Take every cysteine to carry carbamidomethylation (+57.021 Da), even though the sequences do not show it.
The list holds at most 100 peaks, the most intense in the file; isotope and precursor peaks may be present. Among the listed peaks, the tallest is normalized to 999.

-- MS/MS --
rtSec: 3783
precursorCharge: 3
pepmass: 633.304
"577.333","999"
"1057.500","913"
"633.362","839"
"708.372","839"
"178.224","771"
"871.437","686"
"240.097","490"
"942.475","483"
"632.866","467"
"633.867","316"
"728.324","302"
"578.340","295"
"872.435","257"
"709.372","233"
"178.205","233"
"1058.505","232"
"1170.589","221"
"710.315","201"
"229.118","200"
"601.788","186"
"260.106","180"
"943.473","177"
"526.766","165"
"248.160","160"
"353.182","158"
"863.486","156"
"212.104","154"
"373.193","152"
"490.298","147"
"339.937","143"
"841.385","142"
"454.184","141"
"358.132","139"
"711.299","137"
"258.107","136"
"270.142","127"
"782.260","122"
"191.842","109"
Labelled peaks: 577.333 = y4, 1057.500 = y8, 708.372 = y5, 871.437 = y6, 240.097 = b2-H2O, 942.475 = y7, 728.324 = b6, 578.340 = y4 iso1, 872.435 = y6 iso1, 709.372 = y5 iso1, 1058.505 = y8 iso1, 1170.589 = y9, 710.315 = b6-H2O, 229.118 = internal LD, 943.473 = y7 iso1, 248.160 = y2, 353.182 = b3-H2O, 490.298 = y3, 711.299 = b6-NH3, 258.107 = b2
First choice: EQLDNQLDAYMSK(gg)TK [99%]
Mods: a diglycine remnant of ubiquitin on K13
Theoretical neutral mass: 1896.8887 Da
Matched intensity: 62%
Backbone bonds with an ion: 9 of 14
Protein: Chromatin target of PRMT1 protein (CHTOP, Q9Y3Y2)
Taxon: Homo sapiens
Neutral mass: 1896.890 Da
Order not shown by the fragments: E1-Q2, L3-Q6, T14-K15

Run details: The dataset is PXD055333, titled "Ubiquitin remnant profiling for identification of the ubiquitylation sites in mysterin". Species sampled: Homo sapiens. Recorded for this sample: strain: HEK293T; material: cells; genotype: mysterin ATPase mutant (K2426A/K2775A) overexpression; extract: K-ε-GG ubiquitin remnant peptide enrichment. Proteolysis was carried out with trypsin. Recorded with HCD fragmentation (instrument: Orbitrap Fusion Lumos).